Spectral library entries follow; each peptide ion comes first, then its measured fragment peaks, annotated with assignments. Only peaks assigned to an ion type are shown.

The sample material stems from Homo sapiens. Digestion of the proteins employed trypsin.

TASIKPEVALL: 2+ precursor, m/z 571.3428
242.113 67 b(3)-H2O
326.170 181 PEV internal
355.197 63 b(4)-H2O
397.205 119 PEVA internal
413.735 41 b(8)²⁺
454.268 39 KPEV internal
501.300 53 b(5)
641.381 48 y(6)
727.404 101 b(7)
769.486 86 y(7)
826.465 202 b(8)
879.486 96 b(9)-H2O
897.504 999 b(9)
969.600 208 y(9)
1010.581 231 b(10)
Confidence: high

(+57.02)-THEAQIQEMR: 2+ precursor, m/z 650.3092
278.123 88 b(2)-H2O
296.134 82 b(2)
306.159 117 y(2)
425.175 217 b(3)
435.203 161 y(3)
496.215 151 b(4)
546.228 62 y(4)-NH3
563.262 369 y(4)
571.274 845 y(9)²⁺
624.272 196 b(5)
641.307 126 precursor-H2O²⁺
641.803 185 precursor-H2O²⁺ isotope
659.315 73 y(5)-NH3
676.347 157 y(5)
804.401 222 y(6)
875.439 755 y(7)
986.469 53 y(8)-H2O
1004.481 999 y(8)
1141.543 75 y(9)
1142.543 103 y(9) isotope
Confidence: fairly high

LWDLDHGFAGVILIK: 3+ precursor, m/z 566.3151
272.174 275 a(2)
300.169 210 b(2)
373.287 204 y(3)
481.204 332 DLDH internal
486.362 423 y(4)
641.878 161 y(12)²⁺
699.395 999 y(13)²⁺
713.494 161 y(7)
792.431 663 y(14)²⁺
860.573 167 y(8)
917.582 307 y(9)
Confidence: high

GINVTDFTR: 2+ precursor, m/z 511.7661
259.139 19 y(2)-NH3
285.155 115 b(3)
423.234 256 y(3)
485.273 16 b(5)
521.229 36 y(4)-NH3
538.261 220 y(4)
621.301 50 y(5)-H2O
622.280 42 y(5)-NH3
639.310 999 y(5)
720.367 21 y(6)-H2O
738.378 328 y(6)
834.417 22 y(7)-H2O
835.393 187 y(7)-NH3
852.419 477 y(7)
Confidence: high